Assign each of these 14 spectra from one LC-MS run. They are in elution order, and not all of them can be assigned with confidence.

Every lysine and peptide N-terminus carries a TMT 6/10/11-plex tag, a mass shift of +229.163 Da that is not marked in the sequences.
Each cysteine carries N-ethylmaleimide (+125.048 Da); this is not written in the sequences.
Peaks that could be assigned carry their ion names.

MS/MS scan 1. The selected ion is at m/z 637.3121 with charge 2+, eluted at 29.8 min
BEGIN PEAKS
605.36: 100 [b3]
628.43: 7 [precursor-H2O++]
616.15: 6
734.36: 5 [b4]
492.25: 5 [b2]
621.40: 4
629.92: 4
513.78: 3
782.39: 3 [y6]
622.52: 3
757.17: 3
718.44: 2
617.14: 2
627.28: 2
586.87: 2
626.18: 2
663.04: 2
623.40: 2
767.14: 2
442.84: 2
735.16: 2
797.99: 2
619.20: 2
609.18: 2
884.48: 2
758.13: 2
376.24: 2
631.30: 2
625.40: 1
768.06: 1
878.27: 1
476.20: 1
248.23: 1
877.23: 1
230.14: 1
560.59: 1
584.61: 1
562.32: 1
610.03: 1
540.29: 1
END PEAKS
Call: FDIEM(+15.99)SMR
Est. probability: 0.65
Lower-ranked matches: FDIEMSM(+15.99)R (0.20)
From protein: Neurolysin, mitochondrial (Nln, Q91YP2)
Observed mass: 1272.610 Da

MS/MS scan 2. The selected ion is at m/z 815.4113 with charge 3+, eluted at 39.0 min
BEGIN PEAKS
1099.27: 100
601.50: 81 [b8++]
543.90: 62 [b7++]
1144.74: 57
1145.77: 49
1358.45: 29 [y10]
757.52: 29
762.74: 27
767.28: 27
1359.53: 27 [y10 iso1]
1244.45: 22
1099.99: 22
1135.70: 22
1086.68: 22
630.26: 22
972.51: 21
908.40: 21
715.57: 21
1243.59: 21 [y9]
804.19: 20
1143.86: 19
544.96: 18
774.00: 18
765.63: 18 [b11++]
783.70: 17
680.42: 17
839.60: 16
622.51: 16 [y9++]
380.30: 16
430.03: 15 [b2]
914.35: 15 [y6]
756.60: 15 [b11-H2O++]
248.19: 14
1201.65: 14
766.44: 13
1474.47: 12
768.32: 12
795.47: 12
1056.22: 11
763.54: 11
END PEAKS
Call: EAENFHEDDDVDVRPAK
Est. probability: 0.80
Observed mass: 2443.212 Da

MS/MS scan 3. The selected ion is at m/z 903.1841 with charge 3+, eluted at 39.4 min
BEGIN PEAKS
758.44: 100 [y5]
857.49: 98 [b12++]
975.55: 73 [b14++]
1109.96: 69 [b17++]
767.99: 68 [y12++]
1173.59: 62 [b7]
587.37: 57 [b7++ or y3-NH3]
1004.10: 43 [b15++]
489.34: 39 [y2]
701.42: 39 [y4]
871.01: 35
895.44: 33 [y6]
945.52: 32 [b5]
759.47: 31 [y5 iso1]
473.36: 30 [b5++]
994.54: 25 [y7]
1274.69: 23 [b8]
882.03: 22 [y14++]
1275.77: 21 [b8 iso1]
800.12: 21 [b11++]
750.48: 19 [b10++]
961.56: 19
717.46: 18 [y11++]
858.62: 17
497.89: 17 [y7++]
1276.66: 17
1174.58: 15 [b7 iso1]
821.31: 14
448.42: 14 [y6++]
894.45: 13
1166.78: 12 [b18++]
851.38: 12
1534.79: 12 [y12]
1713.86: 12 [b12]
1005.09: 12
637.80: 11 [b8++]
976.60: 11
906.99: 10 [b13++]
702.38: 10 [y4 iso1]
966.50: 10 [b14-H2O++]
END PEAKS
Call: GSKVDIDTPQVDVHGPDLK
Est. probability: 0.99
Precursor error: +5.3 ppm
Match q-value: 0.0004
From protein: AHNAK nucleoprotein (Ahnak, E9Q616)
Observed mass: 2706.530 Da

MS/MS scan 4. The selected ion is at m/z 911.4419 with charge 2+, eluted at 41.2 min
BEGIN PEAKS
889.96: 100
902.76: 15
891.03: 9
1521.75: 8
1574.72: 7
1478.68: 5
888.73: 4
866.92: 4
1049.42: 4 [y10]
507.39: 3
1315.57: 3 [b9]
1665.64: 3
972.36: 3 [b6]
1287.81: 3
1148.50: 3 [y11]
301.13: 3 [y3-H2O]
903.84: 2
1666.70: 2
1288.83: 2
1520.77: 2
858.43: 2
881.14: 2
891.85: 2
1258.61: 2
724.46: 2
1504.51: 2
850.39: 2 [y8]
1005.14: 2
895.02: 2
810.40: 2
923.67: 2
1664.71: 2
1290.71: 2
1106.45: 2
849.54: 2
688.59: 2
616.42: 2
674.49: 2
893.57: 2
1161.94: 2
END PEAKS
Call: CSEVAQLTEGMSGR
Est. probability: 0.90
Precursor error: +5.1 ppm
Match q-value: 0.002
From protein: ATPase family AAA domain-containing protein 3A (Atad3a, Q925I1)
Observed mass: 1820.869 Da

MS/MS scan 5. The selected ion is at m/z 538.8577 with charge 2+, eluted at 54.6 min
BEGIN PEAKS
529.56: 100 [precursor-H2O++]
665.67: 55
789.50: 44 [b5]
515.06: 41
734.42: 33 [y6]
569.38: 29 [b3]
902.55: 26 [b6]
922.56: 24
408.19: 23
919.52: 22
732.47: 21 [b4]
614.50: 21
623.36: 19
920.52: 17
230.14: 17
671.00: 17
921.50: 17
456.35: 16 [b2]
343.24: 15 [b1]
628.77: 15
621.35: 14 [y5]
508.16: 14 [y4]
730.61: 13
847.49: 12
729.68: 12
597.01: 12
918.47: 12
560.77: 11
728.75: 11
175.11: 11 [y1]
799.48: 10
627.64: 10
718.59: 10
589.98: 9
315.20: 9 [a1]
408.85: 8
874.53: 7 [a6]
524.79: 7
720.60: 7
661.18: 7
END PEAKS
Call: LLLYGLR
Est. probability: 0.99
Precursor error: +4.8 ppm
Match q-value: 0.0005
Observed mass: 1075.701 Da

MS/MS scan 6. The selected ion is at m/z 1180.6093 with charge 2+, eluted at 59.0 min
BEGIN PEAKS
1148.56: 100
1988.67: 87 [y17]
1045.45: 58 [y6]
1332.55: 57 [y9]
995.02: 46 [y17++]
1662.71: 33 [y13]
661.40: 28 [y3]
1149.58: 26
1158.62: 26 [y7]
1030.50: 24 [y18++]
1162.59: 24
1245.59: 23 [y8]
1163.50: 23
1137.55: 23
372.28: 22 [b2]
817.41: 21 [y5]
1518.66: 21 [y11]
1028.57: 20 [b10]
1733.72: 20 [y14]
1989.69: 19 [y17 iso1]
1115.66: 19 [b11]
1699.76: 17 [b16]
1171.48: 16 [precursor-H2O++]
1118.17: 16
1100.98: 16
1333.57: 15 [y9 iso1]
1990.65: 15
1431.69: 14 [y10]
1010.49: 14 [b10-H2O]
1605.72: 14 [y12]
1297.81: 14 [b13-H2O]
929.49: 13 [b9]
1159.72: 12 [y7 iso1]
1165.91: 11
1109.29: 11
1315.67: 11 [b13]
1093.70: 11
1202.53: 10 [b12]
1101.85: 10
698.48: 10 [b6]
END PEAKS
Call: AAPGTAGSSVSSICGVCGK
Est. probability: 0.99
Precursor error: +5.2 ppm
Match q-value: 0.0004
From protein: MICAL-like protein 2 (Micall2, Q3TN34)
Observed mass: 2359.204 Da

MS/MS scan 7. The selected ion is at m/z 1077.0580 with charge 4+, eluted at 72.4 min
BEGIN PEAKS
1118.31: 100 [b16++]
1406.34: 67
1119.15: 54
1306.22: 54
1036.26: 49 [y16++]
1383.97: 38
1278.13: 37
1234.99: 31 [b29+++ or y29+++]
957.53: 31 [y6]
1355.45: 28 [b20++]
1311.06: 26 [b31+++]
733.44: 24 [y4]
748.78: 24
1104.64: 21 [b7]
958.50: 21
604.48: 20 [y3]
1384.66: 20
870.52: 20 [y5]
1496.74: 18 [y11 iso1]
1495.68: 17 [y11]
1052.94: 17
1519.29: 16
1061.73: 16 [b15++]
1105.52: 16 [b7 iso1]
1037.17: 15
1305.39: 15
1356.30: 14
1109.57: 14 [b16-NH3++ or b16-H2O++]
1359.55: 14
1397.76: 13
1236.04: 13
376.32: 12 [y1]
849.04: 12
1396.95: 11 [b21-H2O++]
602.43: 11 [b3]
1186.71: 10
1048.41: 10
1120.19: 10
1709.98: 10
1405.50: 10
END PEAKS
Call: SWVNQMESQTGEASKLPYDVTPEQALSHEEVK
Est. probability: 0.90
Precursor error: +3.5 ppm
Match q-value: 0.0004
From protein: Ras GTPase-activating-like protein IQGAP1 (Iqgap1, Q9JKF1)
Observed mass: 4304.203 Da

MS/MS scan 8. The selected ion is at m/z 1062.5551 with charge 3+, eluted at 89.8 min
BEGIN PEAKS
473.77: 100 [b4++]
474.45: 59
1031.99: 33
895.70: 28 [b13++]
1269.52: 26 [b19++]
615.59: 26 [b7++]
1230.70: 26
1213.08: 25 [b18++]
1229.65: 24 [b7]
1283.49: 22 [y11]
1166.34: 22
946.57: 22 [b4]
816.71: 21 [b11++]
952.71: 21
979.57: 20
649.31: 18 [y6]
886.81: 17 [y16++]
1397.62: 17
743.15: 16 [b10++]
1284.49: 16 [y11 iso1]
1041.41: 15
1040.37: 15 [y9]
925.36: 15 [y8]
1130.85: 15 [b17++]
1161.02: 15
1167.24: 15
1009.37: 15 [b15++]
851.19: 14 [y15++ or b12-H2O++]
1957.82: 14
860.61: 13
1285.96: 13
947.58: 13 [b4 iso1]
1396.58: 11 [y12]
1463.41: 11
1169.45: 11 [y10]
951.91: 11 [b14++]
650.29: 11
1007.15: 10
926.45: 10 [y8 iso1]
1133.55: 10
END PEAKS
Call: FKPDPSVPSAFSALNEDYIGSGWSR
Est. probability: 0.99
Precursor error: +6.3 ppm
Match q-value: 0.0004
From protein: Nuclease EXOG, mitochondrial (Exog, Q8C163)
Observed mass: 3184.643 Da

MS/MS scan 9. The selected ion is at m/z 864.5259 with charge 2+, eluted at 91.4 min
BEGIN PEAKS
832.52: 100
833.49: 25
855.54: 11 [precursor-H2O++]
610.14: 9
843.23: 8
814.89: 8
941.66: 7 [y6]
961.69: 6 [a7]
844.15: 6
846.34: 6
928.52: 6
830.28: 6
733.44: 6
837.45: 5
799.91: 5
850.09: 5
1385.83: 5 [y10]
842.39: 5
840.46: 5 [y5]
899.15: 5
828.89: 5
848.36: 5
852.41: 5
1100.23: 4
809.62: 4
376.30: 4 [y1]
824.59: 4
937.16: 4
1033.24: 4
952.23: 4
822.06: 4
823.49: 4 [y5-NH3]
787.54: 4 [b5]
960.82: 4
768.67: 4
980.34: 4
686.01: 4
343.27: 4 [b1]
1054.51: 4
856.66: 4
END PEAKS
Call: LLAM(+15.99)LTTYVTK
Est. probability: 0.90
Precursor error: +3.7 ppm
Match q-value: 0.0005
From protein: Protein C19orf12 homolog (Q8WUR0)
Observed mass: 1727.037 Da

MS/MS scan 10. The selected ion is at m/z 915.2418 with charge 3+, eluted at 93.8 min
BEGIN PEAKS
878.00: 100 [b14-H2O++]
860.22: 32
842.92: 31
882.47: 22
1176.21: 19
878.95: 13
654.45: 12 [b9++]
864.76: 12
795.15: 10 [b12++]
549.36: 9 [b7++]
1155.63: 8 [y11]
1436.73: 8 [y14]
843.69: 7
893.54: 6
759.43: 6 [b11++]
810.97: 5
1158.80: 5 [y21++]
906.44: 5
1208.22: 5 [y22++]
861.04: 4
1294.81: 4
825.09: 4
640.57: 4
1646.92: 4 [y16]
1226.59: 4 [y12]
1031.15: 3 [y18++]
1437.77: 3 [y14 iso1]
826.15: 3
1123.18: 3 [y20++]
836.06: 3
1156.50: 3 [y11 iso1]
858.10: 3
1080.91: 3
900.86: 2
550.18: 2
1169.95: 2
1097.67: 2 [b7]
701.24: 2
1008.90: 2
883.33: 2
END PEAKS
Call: VVALAGKPLPIAPSLAAAQQLTR
Est. probability: 0.90
Precursor error: +5.3 ppm
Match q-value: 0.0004
From protein: Polyamine-transporting ATPase 13A2 (Atp13a2, Q9CTG6)
Observed mass: 2742.704 Da

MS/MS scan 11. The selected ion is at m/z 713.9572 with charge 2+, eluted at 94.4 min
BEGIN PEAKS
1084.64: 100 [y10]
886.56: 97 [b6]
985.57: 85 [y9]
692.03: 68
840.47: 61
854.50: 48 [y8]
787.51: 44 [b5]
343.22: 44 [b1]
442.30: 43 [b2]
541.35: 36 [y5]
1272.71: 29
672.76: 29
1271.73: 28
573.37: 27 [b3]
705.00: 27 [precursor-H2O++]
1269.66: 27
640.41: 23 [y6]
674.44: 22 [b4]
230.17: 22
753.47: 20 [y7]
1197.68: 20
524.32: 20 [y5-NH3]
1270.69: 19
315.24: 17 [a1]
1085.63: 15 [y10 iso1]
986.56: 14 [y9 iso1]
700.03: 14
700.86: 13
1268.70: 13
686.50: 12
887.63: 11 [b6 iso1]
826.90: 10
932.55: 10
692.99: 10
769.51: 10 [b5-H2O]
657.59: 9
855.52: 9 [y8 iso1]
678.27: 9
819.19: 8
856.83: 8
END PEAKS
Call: LVMTLVPVGLR
Est. probability: 0.99
Precursor error: +3.8 ppm
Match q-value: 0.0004
From protein: Sodium/myo-inositol cotransporter (Slc5a3, Q9JKZ2)
Observed mass: 1425.900 Da

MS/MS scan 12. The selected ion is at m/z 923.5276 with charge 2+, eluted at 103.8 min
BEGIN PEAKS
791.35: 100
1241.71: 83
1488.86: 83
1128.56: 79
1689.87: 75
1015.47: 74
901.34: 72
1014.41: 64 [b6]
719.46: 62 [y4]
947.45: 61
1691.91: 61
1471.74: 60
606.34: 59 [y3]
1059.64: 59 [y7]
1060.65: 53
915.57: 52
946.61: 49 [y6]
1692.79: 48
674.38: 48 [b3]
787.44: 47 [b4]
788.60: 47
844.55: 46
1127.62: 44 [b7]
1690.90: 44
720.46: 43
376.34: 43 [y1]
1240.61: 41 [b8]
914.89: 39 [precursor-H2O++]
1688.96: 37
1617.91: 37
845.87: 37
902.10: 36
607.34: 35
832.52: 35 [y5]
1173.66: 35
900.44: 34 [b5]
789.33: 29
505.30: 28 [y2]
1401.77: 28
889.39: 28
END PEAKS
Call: ESCILNLLTEK
Est. probability: 0.99
Precursor error: +4.5 ppm
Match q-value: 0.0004
From protein: Nitric oxide-associated protein 1 (Noa1, Q9JJG9)
Observed mass: 1845.041 Da

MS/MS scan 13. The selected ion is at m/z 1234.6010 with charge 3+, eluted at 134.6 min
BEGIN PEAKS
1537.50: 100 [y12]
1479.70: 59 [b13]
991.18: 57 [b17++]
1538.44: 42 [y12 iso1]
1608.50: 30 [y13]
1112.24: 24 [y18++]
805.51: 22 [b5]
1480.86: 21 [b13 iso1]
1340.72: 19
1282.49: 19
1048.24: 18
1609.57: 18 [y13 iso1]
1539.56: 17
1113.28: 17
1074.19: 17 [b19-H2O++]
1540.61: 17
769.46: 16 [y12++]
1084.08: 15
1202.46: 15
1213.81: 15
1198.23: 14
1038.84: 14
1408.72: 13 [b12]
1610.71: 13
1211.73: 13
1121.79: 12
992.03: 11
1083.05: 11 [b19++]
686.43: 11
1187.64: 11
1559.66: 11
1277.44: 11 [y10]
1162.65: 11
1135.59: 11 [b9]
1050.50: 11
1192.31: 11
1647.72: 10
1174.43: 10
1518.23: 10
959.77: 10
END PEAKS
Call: YTIVVSATASDAAPLQYLAPYSGCSM(+15.99)GEYFR
Est. probability: 0.60
Observed mass: 3700.781 Da

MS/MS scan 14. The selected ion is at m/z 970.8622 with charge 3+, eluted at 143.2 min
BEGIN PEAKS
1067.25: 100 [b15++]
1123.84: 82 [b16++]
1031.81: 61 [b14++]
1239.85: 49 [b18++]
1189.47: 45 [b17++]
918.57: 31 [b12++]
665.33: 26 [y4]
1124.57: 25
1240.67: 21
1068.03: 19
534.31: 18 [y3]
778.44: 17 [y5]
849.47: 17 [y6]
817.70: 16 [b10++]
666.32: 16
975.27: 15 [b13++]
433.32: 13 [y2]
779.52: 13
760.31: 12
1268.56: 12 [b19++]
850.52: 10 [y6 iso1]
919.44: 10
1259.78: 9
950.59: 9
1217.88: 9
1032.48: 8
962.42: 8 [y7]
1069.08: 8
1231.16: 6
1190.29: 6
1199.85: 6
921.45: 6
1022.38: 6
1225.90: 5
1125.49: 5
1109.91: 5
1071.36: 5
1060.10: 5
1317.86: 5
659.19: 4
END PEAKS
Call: KADCTITMADSDLLALMTGK
Est. probability: 0.99
Precursor error: +4.4 ppm
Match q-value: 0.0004
From protein: Sterol carrier protein 2 (Scp2, P32020)
Observed mass: 2909.565 Da

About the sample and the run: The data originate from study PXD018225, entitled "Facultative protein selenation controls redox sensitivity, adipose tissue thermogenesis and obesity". Sample origin: Mus musculus. For digestion, trypsin was used. Instrument: LTQ Orbitrap Velos; fragmentation: CID. Fragments were measured at unit resolution, so match them within 0.5 m/z.